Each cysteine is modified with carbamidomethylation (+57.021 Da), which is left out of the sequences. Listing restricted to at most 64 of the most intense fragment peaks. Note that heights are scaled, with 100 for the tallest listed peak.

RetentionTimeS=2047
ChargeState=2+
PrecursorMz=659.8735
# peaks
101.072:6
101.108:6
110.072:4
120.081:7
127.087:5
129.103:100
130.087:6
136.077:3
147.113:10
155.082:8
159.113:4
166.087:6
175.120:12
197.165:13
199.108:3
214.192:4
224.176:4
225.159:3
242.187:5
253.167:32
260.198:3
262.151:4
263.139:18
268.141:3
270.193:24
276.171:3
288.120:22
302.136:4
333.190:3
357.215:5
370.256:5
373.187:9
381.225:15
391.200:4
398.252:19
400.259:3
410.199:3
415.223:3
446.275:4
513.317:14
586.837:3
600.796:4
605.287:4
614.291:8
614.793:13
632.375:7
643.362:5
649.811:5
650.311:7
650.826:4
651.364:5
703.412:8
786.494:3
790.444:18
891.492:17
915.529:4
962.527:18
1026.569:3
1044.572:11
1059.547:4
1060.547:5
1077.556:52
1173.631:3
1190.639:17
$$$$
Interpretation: KIDATSASVLASR [near certain]
PTMs: none
Error: +5.5 ppm
Cleavages seen: 11 of 12
Fragment ions:
m/z 175.120: y1
m/z 262.151: y2
m/z 333.190: y3
m/z 446.275: y4
m/z 632.375: y6
m/z 703.412: y7
m/z 790.444: y8
m/z 891.492: y9
m/z 962.527: y10
m/z 1077.556: y11
m/z 1190.639: y12
m/z 242.187: b2
m/z 357.215: b3
m/z 1059.547: y11-H2O
m/z 224.176: b2-H2O
m/z 225.159: b2-NH3
m/z 101.108: a1
m/z 214.192: a2
m/z 651.364: p-NH3^2
m/z 288.120: internal DAT
m/z 1060.547: y11-H2O isotope

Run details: Sample origin: Homo sapiens. Conditions of this sample: material: liver tissue; method: LC-MS/MS, Q Exactive HF. Precursor fragmentation: HCD.